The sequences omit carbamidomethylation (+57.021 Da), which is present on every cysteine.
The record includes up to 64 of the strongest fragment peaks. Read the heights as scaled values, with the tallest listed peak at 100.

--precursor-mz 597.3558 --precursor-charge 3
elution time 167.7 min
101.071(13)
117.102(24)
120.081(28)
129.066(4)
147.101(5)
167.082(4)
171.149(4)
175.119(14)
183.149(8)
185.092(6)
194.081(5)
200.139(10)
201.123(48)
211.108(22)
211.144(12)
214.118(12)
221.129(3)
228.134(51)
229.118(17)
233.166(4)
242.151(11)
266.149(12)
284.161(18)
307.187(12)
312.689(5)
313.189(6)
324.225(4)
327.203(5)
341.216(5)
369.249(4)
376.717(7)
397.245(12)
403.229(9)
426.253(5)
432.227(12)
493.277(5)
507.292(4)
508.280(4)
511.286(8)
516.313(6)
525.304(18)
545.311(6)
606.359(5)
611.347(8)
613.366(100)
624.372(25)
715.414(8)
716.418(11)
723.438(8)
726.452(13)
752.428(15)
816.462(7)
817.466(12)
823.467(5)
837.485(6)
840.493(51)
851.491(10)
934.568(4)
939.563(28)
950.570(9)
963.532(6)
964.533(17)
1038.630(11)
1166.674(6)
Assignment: VQPSVLQVVNLPIVER (70%); VQPSVLQVVNLPLVER (30%)
Observed mass: 1789.046 Da
Interpreted peaks under the best match: imm Q = 101.071, int PS-H2O = 167.082, y1 = 175.119, int LP-CO = 183.149, int PS = 185.092, a2 = 200.139, b2-NH3 = 211.108, int LP = 211.144, int VN = 214.118, b2 = 228.134, int LQ = 242.151, int PSV-H2O = 266.149, int PSV = 284.161, y5++ = 307.187, int VVN = 313.189, int QVV = 327.203, int VLQ = 341.216, int PSVL = 397.245, y3 = 403.229, b5-H2O = 493.277, b5 = 511.286, y4 = 516.313, int PSVLQ = 525.304, b6-H2O = 606.359, y5 = 613.366, b6 = 624.372, y6 = 726.452, b7 = 752.428, y7-NH3 = 823.467, y15-NH3++ = 837.485, y7 = 840.493, b8 = 851.491, y8 = 939.563, b9 = 950.570, y9 = 1038.630
Probable co-eluting peptide: DIFTGLIGPMK [z=2] - b2 = 229.118, y4 = 432.227, y5 = 545.311, y7 = 715.414, y8 = 816.462, y9 = 963.532

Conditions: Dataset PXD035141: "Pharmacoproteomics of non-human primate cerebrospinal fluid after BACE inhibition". Sample from Macaca mulatta. Experimental condition: material: cerebrospinal fluid. Proteins were cut into peptides with trypsin. Note that the data were acquired on Q Exactive with HCD fragmentation.